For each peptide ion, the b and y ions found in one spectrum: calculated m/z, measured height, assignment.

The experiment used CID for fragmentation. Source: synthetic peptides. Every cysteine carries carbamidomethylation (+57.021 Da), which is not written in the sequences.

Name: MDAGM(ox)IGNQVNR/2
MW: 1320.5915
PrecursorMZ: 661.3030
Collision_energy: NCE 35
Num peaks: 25
247.075 6 b2
289.162 44 y2
318.112 10 b3
344.180 5 y6++
375.133 6 b4
388.230 25 y3
400.722 11 y7++
474.240 5 y8++
502.751 5 y9++
516.289 22 y4
522.169 21 b5
538.269 46 y10++
595.783 14 y11++
630.332 51 y5
635.253 63 b6
687.353 100 y6
692.274 5 b7
800.437 51 y7
806.317 13 b8
934.376 8 b9
947.473 8 y8
1004.494 19 y9
1033.444 14 b10
1075.531 8 y10
1147.487 14 b11

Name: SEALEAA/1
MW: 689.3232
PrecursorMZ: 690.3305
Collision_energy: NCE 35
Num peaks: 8
217.082 2 b2
288.119 9 b3
290.135 2 y3
401.203 12 b4
403.219 3 y4
474.256 6 y5
530.246 55 b5
601.283 100 b6

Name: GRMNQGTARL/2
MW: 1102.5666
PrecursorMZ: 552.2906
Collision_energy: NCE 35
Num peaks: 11
214.130 11 b2
459.213 22 b4
460.288 22 y4
486.743 100 b9++
517.309 44 y5
587.272 22 b5
645.368 22 y6
745.341 22 b7
759.411 33 y7
816.378 33 b8
890.451 44 y8

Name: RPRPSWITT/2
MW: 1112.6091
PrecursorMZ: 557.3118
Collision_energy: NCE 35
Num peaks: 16
221.113 7 y2
254.161 15 b2
297.677 5 b5++
390.717 17 b6++
410.262 11 b3
447.259 25 b7++
479.261 4 y8++
497.783 58 b8++
507.315 100 b4
520.277 2 y4
704.361 9 y6
780.426 2 b6
860.462 12 y7
893.510 5 b7
957.515 17 y8
994.558 3 b8

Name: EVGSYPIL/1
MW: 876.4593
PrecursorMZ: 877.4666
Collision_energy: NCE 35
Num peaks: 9
342.239 100 y3
373.172 2 b4
505.302 24 y4
536.235 48 b5
592.334 2 y5
633.288 6 b6
649.356 13 y6
746.372 52 b7
748.424 3 y7

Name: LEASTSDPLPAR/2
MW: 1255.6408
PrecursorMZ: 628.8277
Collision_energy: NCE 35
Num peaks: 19
243.134 29 b2
314.171 16 b3
343.209 42 y3
401.203 7 b4
428.730 2 y8++
456.293 4 y4
502.251 7 b5
507.764 9 y10++
553.346 100 y5
572.286 4 y11++
589.283 7 b6
668.373 37 y6
704.310 40 b7
755.405 46 y7
856.452 27 y8
914.447 25 b9
943.484 30 y9
1014.521 64 y10
1082.536 3 b11